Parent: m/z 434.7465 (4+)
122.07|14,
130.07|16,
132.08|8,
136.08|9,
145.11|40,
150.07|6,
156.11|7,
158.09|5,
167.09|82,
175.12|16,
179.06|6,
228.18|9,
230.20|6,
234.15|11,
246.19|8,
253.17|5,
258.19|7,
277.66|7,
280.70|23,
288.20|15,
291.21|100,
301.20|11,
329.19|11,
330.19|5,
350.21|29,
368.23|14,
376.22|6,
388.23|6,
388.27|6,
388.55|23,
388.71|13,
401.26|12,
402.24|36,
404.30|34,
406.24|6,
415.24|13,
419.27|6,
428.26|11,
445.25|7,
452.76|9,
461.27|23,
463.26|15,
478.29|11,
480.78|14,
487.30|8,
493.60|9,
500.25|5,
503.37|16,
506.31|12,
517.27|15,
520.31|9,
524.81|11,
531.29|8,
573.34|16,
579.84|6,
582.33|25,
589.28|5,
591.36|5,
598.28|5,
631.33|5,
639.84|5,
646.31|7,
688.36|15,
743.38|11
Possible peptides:
1. (itraq4)-ITVDDK(itraq4)H(cam)YQK(itraq4), 75%
2. anything else, 25%
Precursor neutral mass: 1734.957 Da
Assigned peaks: y1 at 291.21, intact tag at 145.11, y2-NH3 at 402.24, y5 3+ at 350.21, y3 at 582.33, y6 3+ at 388.55, b4 at 573.34, b5 at 688.36, b6 2+ at 480.78, y4 2+ at 388.71, y2-H2O at 401.26, y5 2+ at 524.81, y9 3+ at 493.60, immonium Y at 136.08, b1 at 258.19, a1 at 230.20, y2 at 419.27, y7 2+ at 639.84, y7-NH3 2+ at 631.33

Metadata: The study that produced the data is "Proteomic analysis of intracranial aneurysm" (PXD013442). The sample was taken from Homo sapiens. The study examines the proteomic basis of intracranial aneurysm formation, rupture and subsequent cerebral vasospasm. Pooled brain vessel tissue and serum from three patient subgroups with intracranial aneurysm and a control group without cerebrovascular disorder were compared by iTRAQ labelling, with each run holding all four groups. Experimental condition: material: brain vessel tissue; groups in itraq mix: control and three intracranial aneurysm subgroups (pooled). The enzyme used for digestion was trypsin. How were the spectra acquired? On LTQ Orbitrap, using HCD.